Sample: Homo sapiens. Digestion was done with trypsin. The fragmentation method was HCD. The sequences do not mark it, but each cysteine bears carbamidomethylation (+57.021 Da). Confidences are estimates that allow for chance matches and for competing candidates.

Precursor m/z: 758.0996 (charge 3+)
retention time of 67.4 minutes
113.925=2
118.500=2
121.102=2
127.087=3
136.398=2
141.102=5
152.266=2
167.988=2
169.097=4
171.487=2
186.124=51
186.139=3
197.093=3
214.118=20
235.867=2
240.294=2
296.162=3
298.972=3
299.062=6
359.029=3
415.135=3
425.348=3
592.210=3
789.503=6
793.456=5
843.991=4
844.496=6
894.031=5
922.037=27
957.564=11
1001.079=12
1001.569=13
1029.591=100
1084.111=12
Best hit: NVGSAGVTVVIVRDDLLGFALR as its M+1 isotope (confidence 90%)
Mods: none
Elemental formula: C101H171N29O30
Matched intensity: 73%
Bond coverage: 6 of 21
Neutral mass: 2271.277 Da (M+1 peak)
What each peak is: a(2)+ 186.124; b(2)-NH3+ 197.093; b(2)+ 214.118; y(7)+ 789.503; y(15)++ 843.991; y(15)++ 13C 844.496; y(17)++ 922.037; y(18)++ 957.564; y(19)++ 1001.079; y(20)++ 1029.591